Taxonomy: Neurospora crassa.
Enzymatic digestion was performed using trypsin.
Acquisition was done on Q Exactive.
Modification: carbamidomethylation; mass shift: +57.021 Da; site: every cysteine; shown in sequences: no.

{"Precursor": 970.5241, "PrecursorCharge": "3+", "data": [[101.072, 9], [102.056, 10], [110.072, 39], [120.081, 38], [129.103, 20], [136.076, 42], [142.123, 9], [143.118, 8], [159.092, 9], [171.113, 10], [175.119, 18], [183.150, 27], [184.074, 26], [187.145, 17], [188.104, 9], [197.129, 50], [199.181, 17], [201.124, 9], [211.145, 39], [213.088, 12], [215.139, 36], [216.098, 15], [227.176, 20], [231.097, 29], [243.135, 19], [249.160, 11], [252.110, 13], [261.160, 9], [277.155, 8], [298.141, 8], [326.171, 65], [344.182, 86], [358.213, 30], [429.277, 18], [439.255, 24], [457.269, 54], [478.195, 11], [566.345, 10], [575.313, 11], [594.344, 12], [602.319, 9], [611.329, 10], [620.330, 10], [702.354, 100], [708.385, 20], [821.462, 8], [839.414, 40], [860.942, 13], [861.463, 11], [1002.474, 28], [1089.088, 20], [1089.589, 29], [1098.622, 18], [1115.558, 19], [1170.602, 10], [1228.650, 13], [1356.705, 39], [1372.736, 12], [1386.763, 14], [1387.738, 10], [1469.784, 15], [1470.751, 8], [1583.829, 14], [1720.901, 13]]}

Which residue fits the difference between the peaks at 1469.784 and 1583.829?
The residue matching the gap of 114.045 is asparagine (N), residue mass 114.043.

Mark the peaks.
175.119 y1 | 702.354 y6 | 839.414 y7 | 1002.474 y8 | 1115.558 y9 | 1228.650 y10 | 1356.705 y12 | 1469.784 y13 | 1583.829 y14 | 1720.901 y15 | 860.942 y15^2 | 1089.088 y19^2 | 215.139 b2 | 344.182 b3 | 457.269 b4 | 197.129 b2-H2O | 326.171 b3-H2O | 439.255 b4-H2O | 187.145 a2 | 143.118 internal IG-CO | 171.113 internal IG | 183.150 internal PL-CO | 188.104 internal TN-CO | 199.181 internal LL-CO | 211.145 internal PL | 213.088 internal TE-H2O | 216.098 internal TN | 227.176 internal LL | 231.097 internal TE | 243.135 internal EL | 249.160 internal LY-CO | 252.110 internal HN | 261.160 internal LF | 277.155 internal LY | 358.213 internal PLF | 594.344 internal PLFVH | 708.385 internal PLFVHN | 101.072 imm Q | 102.056 imm E | 110.072 imm H | 120.081 imm F | 136.076 imm Y | 1089.589 y19^2 iso1

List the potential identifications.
{"ITELLYPLFVHNIGALLYHPTNQSR": 0.98}

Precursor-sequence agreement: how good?
m/z (calc) = 970.5273; error = -3.3 ppm.

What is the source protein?
Cell pattern formation-associated protein asm-1 (Asm-1, Q1K6U0), residues 203 to 227.

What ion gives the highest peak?
What appears at m/z 702.354 is y6, namely the last 6 residues (PTNQSR), charge 1+.